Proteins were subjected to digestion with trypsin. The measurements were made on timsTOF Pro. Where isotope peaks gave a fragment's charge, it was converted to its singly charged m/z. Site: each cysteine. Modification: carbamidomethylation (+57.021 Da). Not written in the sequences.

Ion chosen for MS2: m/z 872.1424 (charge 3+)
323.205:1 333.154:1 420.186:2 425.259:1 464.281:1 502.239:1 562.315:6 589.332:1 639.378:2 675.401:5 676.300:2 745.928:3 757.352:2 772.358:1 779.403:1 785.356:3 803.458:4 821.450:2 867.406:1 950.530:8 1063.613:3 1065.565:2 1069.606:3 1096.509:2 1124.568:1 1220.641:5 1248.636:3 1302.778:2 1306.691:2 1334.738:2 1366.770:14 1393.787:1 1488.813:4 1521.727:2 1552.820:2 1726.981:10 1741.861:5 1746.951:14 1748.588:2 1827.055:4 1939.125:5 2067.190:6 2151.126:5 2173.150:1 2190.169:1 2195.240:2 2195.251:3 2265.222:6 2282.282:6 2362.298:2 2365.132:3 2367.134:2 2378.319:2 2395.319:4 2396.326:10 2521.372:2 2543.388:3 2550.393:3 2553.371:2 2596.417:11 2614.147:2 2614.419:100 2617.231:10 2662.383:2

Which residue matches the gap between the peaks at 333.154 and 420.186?
The gap amounts to 87.032; the matching residue is serine (S) at residue mass 87.032.

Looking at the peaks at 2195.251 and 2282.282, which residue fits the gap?
A residue mass of 87.032, that of serine (S), matches the observed gap of 87.031.

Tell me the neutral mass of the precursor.
Evaluating 3 × (m/z − 1.00728) gives 2613.405 Da.

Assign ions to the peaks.
b3 (333.154); b4 (420.186); y3 (425.259); y4 (562.315); y9 2+ (589.332); y5 (675.401); b6 (676.300); y12 2+ (745.928); b7-NH3 (772.358); y6 (803.458); y7 (950.530); y8 (1063.613); b10 (1124.568); b12-H2O (1306.691); y14 (1726.981); y16 (1939.125); y17 (2067.190); b19-NH3 (2173.150); b19 (2190.169); y18 (2195.251); y19 (2282.282); y20-H2O (2378.319); y20 (2396.326); y21 (2543.388); precursor (2614.419)

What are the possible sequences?
AFNSQQLVHVTVINLFQLHHLR [strong, 90%]

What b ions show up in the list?
b3, b4, b6, b10 and b19.

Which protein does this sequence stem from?
Nonsense-mediated mRNA decay factor SMG7 (Smg7, Q5RJH6), residues 288 to 309.

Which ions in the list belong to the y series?
y3, y4, y5, y6, y7, y8, y9, y12, y14, y16, y17, y18, y19, y20 and y21.

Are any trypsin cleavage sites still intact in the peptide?
Missed cleavages: none.